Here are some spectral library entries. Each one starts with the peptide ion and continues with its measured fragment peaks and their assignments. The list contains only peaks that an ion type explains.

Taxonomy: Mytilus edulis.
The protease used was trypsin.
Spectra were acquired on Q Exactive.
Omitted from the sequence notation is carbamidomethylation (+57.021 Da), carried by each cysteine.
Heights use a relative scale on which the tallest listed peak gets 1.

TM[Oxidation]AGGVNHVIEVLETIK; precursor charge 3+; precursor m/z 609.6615
944.564 1.000 (y8)
831.484 0.382 (y7)
147.113 0.381 (y1)
789.946 0.360 (y15^2+)
249.090 0.349 (b2)
129.102 0.313 (y1-H2O)
1043.637 0.283 (y9)
361.242 0.271 (y3)
260.196 0.264 (y2)
185.091 0.225 (b2-CH4SO)
754.421 0.220 (y14^2+)
130.086 0.218 (y1-NH3)
583.283 0.203 (b7-CH4SO)
702.438 0.175 (y6)
603.366 0.161 (y5)
472.275 0.091 (y4-H2O)
Assignment confidence: near certain, 99%

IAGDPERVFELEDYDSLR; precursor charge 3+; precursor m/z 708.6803
884.929 1.000 (y14^2+ isotope)
884.428 0.729 (y14^2+)
1006.473 0.358 (y17^2+ isotope)
653.323 0.293 (y5)
375.234 0.276 (y3)
970.953 0.255 (y16^2+ isotope)
1005.973 0.255 (y17^2+)
768.348 0.186 (y6)
970.449 0.170 (y16^2+)
157.133 0.162 (a2)
897.393 0.132 (y7)
1010.481 0.127 (y8)
185.128 0.126 (b2)
758.378 0.113 (internal-PERVFE)
175.118 0.099 (y1)
1114.551 0.087 (b10)
875.918 0.078 (y14-NH3^2+)
1139.515 0.074 (y9)
771.378 0.067 (y12^2+)
490.259 0.046 (y4)
875.421 0.046 (y14-H2O^2+)
1386.654 0.044 (y11 isotope)
1385.642 0.044 (y11)
357.175 0.044 (b4)
Assignment confidence: near certain, 99%